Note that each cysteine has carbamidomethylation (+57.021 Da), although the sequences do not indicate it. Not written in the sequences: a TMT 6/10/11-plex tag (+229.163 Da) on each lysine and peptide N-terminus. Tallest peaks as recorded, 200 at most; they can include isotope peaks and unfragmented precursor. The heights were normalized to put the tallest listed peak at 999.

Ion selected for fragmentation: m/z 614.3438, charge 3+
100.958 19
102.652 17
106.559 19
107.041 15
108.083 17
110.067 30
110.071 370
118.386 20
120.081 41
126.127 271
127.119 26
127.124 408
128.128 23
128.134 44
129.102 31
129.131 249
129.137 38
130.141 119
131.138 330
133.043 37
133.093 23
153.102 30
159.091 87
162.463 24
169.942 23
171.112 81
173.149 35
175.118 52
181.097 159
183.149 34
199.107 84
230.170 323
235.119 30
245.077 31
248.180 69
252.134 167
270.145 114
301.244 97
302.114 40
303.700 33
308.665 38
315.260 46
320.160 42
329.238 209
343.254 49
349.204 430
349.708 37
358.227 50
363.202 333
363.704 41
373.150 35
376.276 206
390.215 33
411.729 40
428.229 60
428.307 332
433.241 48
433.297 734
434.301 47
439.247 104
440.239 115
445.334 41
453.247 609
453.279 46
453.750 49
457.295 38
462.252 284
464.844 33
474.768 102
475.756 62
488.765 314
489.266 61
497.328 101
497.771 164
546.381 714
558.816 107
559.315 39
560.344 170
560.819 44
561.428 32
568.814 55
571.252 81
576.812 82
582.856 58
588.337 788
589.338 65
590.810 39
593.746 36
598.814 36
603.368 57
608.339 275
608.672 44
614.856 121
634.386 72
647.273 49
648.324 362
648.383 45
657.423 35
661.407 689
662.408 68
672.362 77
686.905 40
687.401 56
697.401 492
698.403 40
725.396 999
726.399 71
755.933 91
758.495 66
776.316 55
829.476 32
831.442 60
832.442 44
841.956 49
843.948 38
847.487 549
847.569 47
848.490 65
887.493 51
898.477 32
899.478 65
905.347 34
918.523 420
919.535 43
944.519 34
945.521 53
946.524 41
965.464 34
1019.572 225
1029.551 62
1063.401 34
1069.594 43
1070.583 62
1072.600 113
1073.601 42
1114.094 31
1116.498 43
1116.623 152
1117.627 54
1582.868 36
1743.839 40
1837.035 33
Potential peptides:
- VVCHPTAWDLGK (99%)
Molecular formula: C78[13C]8H135N19[15N]2O21S
Precursor error: +1.3 ppm
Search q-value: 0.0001
Measured neutral mass: 1840.010 Da
Peak labels: 110.071: Imm-H, 126.127: tag reporter, 127.119: tag reporter, 127.124: tag reporter, 128.128: tag reporter, 128.134: tag reporter, 129.131: tag reporter, 129.137: tag reporter, 130.141: tag reporter, 131.138: tag reporter, 133.043: Imm-C(cam), 159.091: Imm-W, 171.112: int(LG), 181.097: int(PT-H2O), 199.107: int(PT), 230.170: cleaved tag, 235.119: int(HP), 252.134: int(PTA-H2O), 270.145: int(PTA), 301.244: a1, 302.114: int(WD), 329.238: b1, 363.202: b4^2, 363.704: b4^2 13C, 373.150: int(AWD), 376.276: y1, 411.729: b5^2, 428.307: b2, 433.297: y2, 434.301: y2 13C, 453.247: b6-H2O^2, 453.750: b6-H2O^2 13C, 462.252: b6^2, 488.765: b7-H2O^2, 489.266: b7-H2O^2 13C, 497.771: b7^2, 546.381: y3, 558.816: y8^2, 559.315: y8^2 13C, 560.344: a3, 571.252: int(PTAWD), 588.337: b3, 589.338: b3 13C, 590.810: b8^2, 608.339: parent-H2O^3, 608.672: parent-H2O^3 13C, 648.324: b9^2, 661.407: y4, 662.408: y4 13C, 697.401: a4, 698.403: a4 13C, 725.396: b4, 726.399: b4 13C, 829.476: y5-H2O, 847.487: y5, 848.490: y5 13C, 918.523: y6, 919.535: y6 13C, 1019.572: y7, 1116.623: y8, 1117.627: y8 13C

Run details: Species sampled: Felis catus. The sample: material: kidney medulla. The proteins were cleaved with trypsin. Source instrument: Orbitrap Fusion Lumos.